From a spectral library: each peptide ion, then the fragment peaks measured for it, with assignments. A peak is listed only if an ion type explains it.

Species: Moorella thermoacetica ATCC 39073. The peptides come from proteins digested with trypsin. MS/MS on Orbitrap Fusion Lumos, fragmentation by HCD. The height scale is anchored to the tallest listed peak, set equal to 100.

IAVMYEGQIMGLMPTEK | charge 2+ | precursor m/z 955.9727
136.076	18	Imm-Y
157.134	16	a2+
185.128	26	b2+
284.197	100	b3+
474.257	29	y4+
605.295	9	y5+
775.403	7	y7+
906.448	9	y8+
1019.511	6	y9+
1204.615	7	y11+
1333.635	6	y12+
Certainty: confident, 99%

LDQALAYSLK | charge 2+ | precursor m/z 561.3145
129.103	81	y1-H2O+
130.086	27	y1-NH3+
136.076	44	Imm-Y
147.113	58	y1+
201.124	81	a2+
229.118	60	b2+
347.230	53	y3+
357.177	34	b3+
438.255	35	y8-H2O++
510.296	49	y4+
581.332	98	y5+
694.418	82	y6+
765.452	100	y7+
876.485	36	y8-NH3+
893.511	39	y8+
1008.542	54	y9+
Certainty: confident, 99%

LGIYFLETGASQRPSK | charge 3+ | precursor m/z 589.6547
120.081	4	Imm-F
129.102	7	y1-H2O+
130.087	6	y1-NH3+
136.076	100	Imm-Y
147.113	12	y1+
530.774	5	y10++
587.316	8	y11++
660.849	12	y12++
702.389	7	y6+
742.382	12	y13++
827.429	5	y15++
827.938	6	y15++ isotope
830.449	11	y8+
931.499	14	y9+
1060.539	11	y10+
1173.622	6	y11+
Certainty: confident, 99%

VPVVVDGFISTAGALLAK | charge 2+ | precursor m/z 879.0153
120.081	30	Imm-F
129.102	12	y1-H2O+
130.087	6	y1-NH3+
147.113	11	y1+
169.134	43	a2+
171.150	6	internal-VV-CO
197.129	83	b2+
199.144	6	internal-VV
201.123	5	y2-NH3+
218.150	10	y2+
233.165	18	internal-FI-CO
242.150	6	internal-GAL
261.160	5	internal-FI
296.197	100	b3+
320.124	7	internal-DGF
331.234	11	y3+
367.271	27	a4+
395.266	55	b4+
419.192	4	internal-VDGF
444.318	10	y4+
466.338	7	a5+
494.339	6	b5+
510.294	10	internal-PVVVD
515.360	5	y5+
572.381	16	y6+
609.360	8	b6+
643.418	10	y7+
744.460	11	y8+
831.495	31	y9+
944.582	18	y10+
1091.648	8	y11+
1148.671	29	y12+
1263.695	39	y13+
1362.765	38	y14+
1461.833	21	y15+
1560.899	9	y16+
Certainty: confident, 99%